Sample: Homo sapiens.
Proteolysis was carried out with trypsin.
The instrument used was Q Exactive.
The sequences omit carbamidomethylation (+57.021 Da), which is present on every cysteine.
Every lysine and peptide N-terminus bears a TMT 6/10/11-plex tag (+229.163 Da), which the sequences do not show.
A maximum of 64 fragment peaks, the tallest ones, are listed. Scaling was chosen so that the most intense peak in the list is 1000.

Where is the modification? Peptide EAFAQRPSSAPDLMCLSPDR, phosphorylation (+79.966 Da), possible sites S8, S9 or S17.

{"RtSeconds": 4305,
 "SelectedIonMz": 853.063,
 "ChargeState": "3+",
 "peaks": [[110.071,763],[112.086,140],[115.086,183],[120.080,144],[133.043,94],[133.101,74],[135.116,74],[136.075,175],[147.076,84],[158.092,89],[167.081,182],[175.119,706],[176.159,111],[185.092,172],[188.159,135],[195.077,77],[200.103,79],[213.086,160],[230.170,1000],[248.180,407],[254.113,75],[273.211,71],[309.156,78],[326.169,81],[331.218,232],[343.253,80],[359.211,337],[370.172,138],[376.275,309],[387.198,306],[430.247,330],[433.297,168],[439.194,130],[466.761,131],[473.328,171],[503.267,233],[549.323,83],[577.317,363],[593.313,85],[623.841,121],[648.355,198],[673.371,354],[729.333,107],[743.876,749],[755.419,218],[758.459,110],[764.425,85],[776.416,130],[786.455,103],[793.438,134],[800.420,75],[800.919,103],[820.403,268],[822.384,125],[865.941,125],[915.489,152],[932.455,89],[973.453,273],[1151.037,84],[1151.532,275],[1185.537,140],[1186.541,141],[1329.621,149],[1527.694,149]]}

The ion evidence from b12^2+ at 743.876, b13^2+ at 800.420 and b14^2+ at 865.941 matches a modified S17 and not a modification on S9. The signal assigned to b12^2+ at 743.876, b13^2+ at 800.420 and b14^2+ at 865.941 is compatible with S17 and not with S8. Position of the modification: S17. Written out: EAFAQRPSSAPDLMCLS[+79.9663]PDR.

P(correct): 0.99
Ions assigned:
112.09,R-NH3 immonium
120.08,F immonium
133.04,C(cam) immonium
158.09,y1-NH3
167.08,internal PS-H2O
175.12,y1
185.09,internal PS
200.10,internal AQ
213.09,internal PD
230.17,tag ion
326.17,internal PDL
331.22,a1
359.21,b1
370.17,y3-NH3
387.20,y3
430.25,b2
466.76,b6^2+
549.32,a3
577.32,b3
593.31,b9-H2O^2+
648.36,b4
729.33,y6-H3PO4
743.88,b12^2+
776.42,b5
800.42,b13^2+
800.92,b13^2+ isotope
820.40,p-H3PO4^3+
865.94,b14^2+
915.49,b6-NH3
973.45,y8-H3PO4
1185.54,y10-H3PO4
1186.54,y10-H3PO4 isotope
1527.69,y14-H3PO4